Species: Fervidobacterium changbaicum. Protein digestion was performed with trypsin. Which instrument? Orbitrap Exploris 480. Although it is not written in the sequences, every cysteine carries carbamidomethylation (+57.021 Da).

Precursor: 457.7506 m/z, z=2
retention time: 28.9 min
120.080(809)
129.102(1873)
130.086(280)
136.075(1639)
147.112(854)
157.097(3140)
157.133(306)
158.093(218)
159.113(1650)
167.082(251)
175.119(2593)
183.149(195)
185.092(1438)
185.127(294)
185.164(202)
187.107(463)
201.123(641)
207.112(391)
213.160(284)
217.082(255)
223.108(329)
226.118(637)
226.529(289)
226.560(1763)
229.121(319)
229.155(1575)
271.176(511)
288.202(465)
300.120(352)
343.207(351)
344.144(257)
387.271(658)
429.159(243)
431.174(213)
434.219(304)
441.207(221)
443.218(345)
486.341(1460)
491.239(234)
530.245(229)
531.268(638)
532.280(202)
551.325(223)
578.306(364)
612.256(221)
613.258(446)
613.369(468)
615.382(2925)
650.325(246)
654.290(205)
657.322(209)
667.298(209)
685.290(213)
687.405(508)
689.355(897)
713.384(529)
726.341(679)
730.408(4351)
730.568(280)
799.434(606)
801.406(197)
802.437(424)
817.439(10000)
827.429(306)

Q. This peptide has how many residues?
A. Residue count: 8.

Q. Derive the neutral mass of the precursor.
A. The neutral mass is 913.487 Da, from (m/z − 1.00728) × 2.

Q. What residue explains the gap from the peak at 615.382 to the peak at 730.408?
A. Here the gap is 115.026, a match for asparagine (N) with deamidation with its residue mass of 115.027.

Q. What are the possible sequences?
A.
1. PSN[Deamidated]EVVIR [0.99]

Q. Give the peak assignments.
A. 157.10 is a2; 158.09 is y1-NH3; 167.08 is b2-H2O; 175.12 is y1; 185.09 is b2; 185.16 is int. VI-CO; 213.16 is int. VI; 271.18 is y2-NH3; 288.20 is y2; 300.12 is b3; 344.14 is int. N[Deamidated]EV; 387.27 is y3; 429.16 is b4; 431.17 is int. SN[Deamidated]EV; 486.34 is y4; 615.38 is y5; 713.38 is y6-NH3; 730.41 is y6; 799.43 is y7-H2O; 817.44 is y7